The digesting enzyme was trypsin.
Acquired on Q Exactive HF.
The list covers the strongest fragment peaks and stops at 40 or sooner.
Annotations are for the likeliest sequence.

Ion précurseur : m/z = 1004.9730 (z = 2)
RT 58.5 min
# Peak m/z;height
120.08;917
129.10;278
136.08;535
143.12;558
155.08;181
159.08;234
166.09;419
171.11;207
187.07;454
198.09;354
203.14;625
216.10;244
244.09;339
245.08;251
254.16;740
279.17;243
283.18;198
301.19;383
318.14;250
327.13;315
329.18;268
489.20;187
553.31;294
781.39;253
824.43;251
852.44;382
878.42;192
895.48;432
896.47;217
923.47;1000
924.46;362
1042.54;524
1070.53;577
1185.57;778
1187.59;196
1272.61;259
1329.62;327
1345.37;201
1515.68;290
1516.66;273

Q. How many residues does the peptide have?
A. A total of 21 residues.

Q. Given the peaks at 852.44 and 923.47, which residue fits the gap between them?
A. Spacing 71.03 -> alanine (A), residue mass 71.04.

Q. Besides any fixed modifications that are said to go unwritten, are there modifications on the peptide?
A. Modifications to report: none.

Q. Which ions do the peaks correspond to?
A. y1 +F at 166.09 | y2 +L at 279.17 | b2 +RP at 254.16 | b5 +GIE at 553.31 | b8 +GGN at 781.39 | b9 +A at 852.44 | b10 +A at 923.47 | b11 +F at 1070.53 | b12 +D at 1185.57 | b13 +S at 1272.61 | b14 +G at 1329.62 | b16 +GE at 1515.68 | a9 at 824.43 | a10 at 895.48 | a11 at 1042.54 | internal GI-CO at 143.12 | internal PG at 155.08 | internal GT at 159.08 | internal GI at 171.11 | internal EG at 187.07 | internal GTG-H2O at 198.09 | internal GTG at 216.10 | internal EGG at 244.09 | internal GTGL at 329.18 | imm. F at 120.08

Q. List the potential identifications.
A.
1. RPGIEGGNAAFDSGGEGTGLF (confident)

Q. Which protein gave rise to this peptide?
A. Galactose oxidase (ALT_3262, A0AAN4PGI6, Aspergillus lentulus), residues 35 to 55.

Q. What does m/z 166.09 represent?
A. For m/z 166.09, the assignment is y1: the last residue (F), charge 1+.

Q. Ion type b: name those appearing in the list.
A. b2, b5, b8, b9, b10, b11, b12, b13, b14 and b16.

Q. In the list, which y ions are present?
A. y1 and y2.